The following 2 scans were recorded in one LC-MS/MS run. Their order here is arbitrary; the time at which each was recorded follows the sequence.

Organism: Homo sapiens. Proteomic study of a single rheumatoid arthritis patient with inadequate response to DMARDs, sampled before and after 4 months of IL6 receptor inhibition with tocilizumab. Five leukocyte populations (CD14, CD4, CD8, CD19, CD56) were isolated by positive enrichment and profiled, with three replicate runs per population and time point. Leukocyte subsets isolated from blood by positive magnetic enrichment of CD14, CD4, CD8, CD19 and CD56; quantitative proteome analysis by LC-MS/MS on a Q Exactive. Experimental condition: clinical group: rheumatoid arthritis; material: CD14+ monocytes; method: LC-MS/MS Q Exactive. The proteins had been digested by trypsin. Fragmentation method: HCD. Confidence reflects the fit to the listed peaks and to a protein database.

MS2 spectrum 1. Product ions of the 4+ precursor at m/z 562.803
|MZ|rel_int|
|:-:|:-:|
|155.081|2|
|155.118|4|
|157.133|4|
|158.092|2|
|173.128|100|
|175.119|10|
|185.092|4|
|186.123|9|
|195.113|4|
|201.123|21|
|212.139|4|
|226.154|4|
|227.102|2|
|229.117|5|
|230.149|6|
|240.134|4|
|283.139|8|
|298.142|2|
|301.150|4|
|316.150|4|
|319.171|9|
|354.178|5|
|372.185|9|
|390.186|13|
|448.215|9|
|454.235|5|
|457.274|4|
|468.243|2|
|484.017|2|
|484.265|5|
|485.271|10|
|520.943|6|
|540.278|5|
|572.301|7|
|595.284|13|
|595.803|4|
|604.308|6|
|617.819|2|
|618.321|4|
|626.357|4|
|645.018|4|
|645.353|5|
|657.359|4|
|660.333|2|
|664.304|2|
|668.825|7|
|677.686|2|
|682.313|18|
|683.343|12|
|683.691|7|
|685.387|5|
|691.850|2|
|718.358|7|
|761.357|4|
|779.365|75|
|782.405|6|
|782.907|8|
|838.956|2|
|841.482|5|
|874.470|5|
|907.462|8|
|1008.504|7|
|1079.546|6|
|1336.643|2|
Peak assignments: {"y1 +R": 175.12, "y3 +SG": 319.17, "y4 +E": 448.22, "y5 +F": 595.28, "y5++": 298.14, "y6 +S": 682.31, "y7 +P": 779.37, "y7++": 390.19, "y8 +K": 907.46, "y8++": 454.24, "y9 +T": 1008.50, "y10 +A": 1079.55, "y10++": 540.28, "y11++ +Q": 604.31, "y12 +E": 1336.64, "y12++": 668.83, "y13++ +V": 718.36, "y14++ +K": 782.41, "y15++ +I": 838.96, "y16++ +A": 874.47, "y18+++ +GK": 645.02, "y18++++": 484.02, "b2 +SL": 201.12, "b3 +D": 316.15, "b6 +GKA": 572.30, "b7 +I": 685.39, "y1-NH3": 158.09, "y6-H2O": 664.30, "y7-H2O": 761.36, "a2": 173.13, "int(PS)": 185.09, "int(GK)": 186.12, "int(TK-H2O)": 212.14, "int(KP)": 226.15, "int(LD)": 229.12, "int(TK)": 230.15, "int(DGK)": 301.15, "int(DGKA)": 372.19, "int(KVEQ)": 485.27, "y18+++ 13C": 645.35, "y14++ 13C": 782.91}
Proposed sequence: SLDGKAIKVEQATKPSFESGR
Chance of being right: 99%
Retention time: 27.2 min

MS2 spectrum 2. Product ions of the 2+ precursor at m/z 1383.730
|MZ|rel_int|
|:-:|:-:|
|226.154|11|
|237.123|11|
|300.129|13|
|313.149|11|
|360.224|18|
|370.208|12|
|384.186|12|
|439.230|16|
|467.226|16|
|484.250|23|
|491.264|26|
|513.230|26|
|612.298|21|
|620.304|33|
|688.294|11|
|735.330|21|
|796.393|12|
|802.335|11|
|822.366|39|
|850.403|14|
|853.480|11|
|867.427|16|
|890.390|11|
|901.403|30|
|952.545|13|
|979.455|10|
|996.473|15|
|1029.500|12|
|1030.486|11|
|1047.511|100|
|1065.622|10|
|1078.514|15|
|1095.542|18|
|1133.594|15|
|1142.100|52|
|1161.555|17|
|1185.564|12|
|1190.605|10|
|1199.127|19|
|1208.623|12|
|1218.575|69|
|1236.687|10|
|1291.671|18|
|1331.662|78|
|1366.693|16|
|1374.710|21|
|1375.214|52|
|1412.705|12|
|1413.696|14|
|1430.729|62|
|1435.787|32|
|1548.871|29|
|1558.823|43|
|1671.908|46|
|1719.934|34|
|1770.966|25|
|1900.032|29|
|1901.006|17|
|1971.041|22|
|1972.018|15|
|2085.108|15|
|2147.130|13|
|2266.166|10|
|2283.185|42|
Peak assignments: {"y3 +NVK": 360.22, "y4 +M": 491.26, "y5 +E": 620.30, "y6 +D": 735.33, "y7 +S": 822.37, "y9 +PK": 1047.51, "y10 +N": 1161.56, "y11 +G": 1218.58, "y12 +L": 1331.66, "y13 +V": 1430.73, "y14 +K": 1558.82, "y15 +L": 1671.91, "y16 +V": 1770.97, "y17 +E": 1900.03, "y18 +A": 1971.04, "y19 +N": 2085.11, "y21 +PT": 2283.19, "y21++": 1142.10, "y22++ +N": 1199.13, "y24++ +GQ": 1291.67, "b4": 370.21, "b5 +N": 484.25, "b8 +PTN": 796.39, "b9 +A": 867.43, "b10 +E": 996.47, "b11 +V": 1095.54, "b12 +L": 1208.62, "b14 +KV": 1435.79, "b15 +L": 1548.87, "b17 +GN": 1719.93, "b21": 2147.13, "y9-H2O": 1029.50, "y9-NH3": 1030.49, "y13-H2O": 1412.71, "y13-NH3": 1413.70, "y21-NH3": 2266.17, "y21-NH3++": 1133.59, "b5-NH3": 467.23, "b9-NH3": 850.40, "b10-NH3": 979.46, "b11-NH3": 1078.51, "b12-H2O": 1190.61, "precursor-H2O++": 1374.71, "precursor-NH3++": 1375.21, "int(PK)": 226.15, "int(GQN)": 300.13, "int(NPT)": 313.15, "int(PTNA)": 384.19, "int(PTNAE)": 513.23, "int(PTNAEV)": 612.30, "int(PKSDEM)": 688.29}
Proposed sequence: ALGQNPTNAEVLKVLGNPKSDEMNVK
Chance of being right: 99%
Retention time: 54.6 min